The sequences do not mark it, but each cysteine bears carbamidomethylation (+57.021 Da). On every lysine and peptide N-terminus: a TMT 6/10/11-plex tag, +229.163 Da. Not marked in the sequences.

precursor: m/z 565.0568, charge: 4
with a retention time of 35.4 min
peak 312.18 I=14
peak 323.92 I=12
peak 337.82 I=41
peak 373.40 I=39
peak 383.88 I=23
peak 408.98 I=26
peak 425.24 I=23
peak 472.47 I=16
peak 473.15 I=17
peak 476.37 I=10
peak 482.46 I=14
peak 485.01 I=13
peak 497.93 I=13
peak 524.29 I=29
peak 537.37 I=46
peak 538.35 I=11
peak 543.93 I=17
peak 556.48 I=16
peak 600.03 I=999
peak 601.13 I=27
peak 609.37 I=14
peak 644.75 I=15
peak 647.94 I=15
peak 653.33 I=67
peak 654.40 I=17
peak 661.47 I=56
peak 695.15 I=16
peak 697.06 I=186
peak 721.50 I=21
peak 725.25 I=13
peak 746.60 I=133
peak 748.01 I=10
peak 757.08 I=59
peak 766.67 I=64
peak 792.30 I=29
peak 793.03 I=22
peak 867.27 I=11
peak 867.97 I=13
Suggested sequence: AVHHAAFGDEGAVIEVLHR
ID confidence: 99%
PTMs: only the fixed ones | Theoretical neutral mass: 2256.1966 Da | Precursor mass error: +0.6 ppm | Share of listed intensity explained: 34% | Protein match: E3 ubiquitin-protein ligase MIB1 (Mib1, Q80SY4) | Protein positions: 500-518 | Organism: Mus musculus | Neutral mass: 2256.198 Da | Stretches of unproven order: A1-H3, F7-G11, L17-R19
Peak assignments:
425.24: y3
524.29: y4
653.33: y5
383.88: y6^2
721.50: y13^2
757.08: y14^2
792.30: y15^2
537.37: b3
337.82: b4^2
661.47: b11^2
697.06: b12^2
746.60: b13^2
538.35: b3 isotope
654.40: y5 isotope

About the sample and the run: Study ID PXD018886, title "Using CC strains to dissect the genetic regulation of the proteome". Derived from Mus musculus. Sample conditions: material: liver; strain: Collaborative Cross inbred strains (mixed); mixed: 10 Collaborative Cross mice of both sexes plus pooled reference channel. Digestion enzyme: trypsin. Instrument: Orbitrap Fusion Lumos (fragmentation by CID). Fragments were measured at unit resolution, so match them within 0.5 m/z.